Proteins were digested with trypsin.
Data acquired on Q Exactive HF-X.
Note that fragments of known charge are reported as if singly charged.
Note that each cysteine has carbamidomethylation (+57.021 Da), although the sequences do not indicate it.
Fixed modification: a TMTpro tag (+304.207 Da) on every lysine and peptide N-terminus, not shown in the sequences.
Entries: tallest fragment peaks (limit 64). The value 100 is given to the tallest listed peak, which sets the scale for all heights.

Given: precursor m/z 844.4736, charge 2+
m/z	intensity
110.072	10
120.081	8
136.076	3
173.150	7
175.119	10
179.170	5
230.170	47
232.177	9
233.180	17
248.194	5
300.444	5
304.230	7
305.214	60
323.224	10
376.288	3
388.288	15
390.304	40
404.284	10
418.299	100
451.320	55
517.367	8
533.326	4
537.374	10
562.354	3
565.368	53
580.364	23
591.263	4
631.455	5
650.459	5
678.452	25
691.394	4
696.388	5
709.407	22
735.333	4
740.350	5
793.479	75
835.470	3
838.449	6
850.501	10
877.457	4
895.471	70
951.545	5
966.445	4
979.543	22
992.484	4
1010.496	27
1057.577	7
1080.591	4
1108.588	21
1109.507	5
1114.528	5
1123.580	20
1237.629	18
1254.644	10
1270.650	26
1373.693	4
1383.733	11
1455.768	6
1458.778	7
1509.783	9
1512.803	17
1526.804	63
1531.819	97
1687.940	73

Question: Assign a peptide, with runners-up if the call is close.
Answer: LFLDGEEEK, 99%

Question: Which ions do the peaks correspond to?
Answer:
- 120.081: imm. F
- 305.214: cleaved tag
- 390.304: a1
- 418.299: b1
- 451.320: y1
- 537.374: a2
- 562.354: y2-H2O
- 565.368: b2
- 580.364: y2
- 650.459: a3
- 678.452: b3
- 691.394: y3-H2O
- 709.407: y3
- 793.479: b4
- 835.470: precursor-H2O++
- 838.449: y4
- 850.501: b5
- 877.457: y5-H2O
- 895.471: y5
- 951.545: a6
- 979.543: b6
- 992.484: y6-H2O
- 1010.496: y6
- 1080.591: a7
- 1108.588: b7
- 1123.580: y7
- 1237.629: b8
- 1270.650: y8
- 1687.940: precursor

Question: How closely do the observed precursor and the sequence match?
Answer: The expected m/z is 844.4736, making the error +0.1 ppm.

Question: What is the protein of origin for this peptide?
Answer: L-aminoadipate-semialdehyde dehydrogenase-phosphopantetheinyl transferase (AASDHPPT, Q9NRN7), residues 218 to 226.

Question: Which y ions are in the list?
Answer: y1, y2, y3, y4, y5, y6, y7 and y8.

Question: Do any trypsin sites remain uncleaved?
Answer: It has none.